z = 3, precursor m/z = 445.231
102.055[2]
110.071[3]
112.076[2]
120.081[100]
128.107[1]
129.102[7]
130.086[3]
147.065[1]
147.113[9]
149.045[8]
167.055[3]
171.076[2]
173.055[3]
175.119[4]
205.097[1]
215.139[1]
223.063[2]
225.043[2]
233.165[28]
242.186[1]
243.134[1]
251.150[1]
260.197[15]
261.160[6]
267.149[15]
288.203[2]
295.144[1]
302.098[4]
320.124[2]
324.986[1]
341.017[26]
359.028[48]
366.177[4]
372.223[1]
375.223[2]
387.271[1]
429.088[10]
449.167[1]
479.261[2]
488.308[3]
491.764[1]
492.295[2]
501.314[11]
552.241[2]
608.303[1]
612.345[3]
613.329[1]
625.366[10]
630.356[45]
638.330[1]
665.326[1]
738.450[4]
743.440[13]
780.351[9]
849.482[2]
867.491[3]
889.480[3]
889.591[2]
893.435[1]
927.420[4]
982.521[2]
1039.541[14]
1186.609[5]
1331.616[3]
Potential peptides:
  FFGDEIHLDLK | 0.99
Modified residues: none | Elemental formula: C63H92N14O18 | Theoretical neutral mass: 1332.6714 Da | Backbone bonds with an ion: 10 of 10 | Neutral mass: 1332.671 Da | Residues whose order the peaks leave open: none
Peak labels:
imm. E: 102.055
imm. H: 110.071
imm. F: 120.081
y1-H2O: 129.102
y1-NH3: 130.086
y1: 147.113
internal-GD: 173.055
internal-FG: 205.097
internal-EI-CO: 215.139
y2-H2O: 242.186
internal-EI: 243.134
internal-IH: 251.150
y2: 260.197
a2: 267.149
b2: 295.144
internal-GDE: 302.098
internal-FGD: 320.124
internal-HLD: 366.177
y3: 375.223
internal-FGDE: 449.167
internal-IHLD: 479.261
y4: 488.308
y8^2: 491.764
y5: 625.366
y6: 738.450
y7-H2O: 849.482
y7: 867.491
y8: 982.521
y9: 1039.541
y10: 1186.609

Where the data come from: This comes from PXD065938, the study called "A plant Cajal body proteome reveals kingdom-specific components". Derived from Nicotiana benthamiana. Sample details: material: leaf nuclear fractions and isolated Cajal bodies; extract: fluorescence-activated sorted nuclei and particles, crosslink reversed; method: label-free, Orbitrap Exploris 480, top20 HCD; pooled peak list. Enzyme: trypsin. Fragment m/z values are singly charged equivalents where a charge could be assigned, and as recorded otherwise.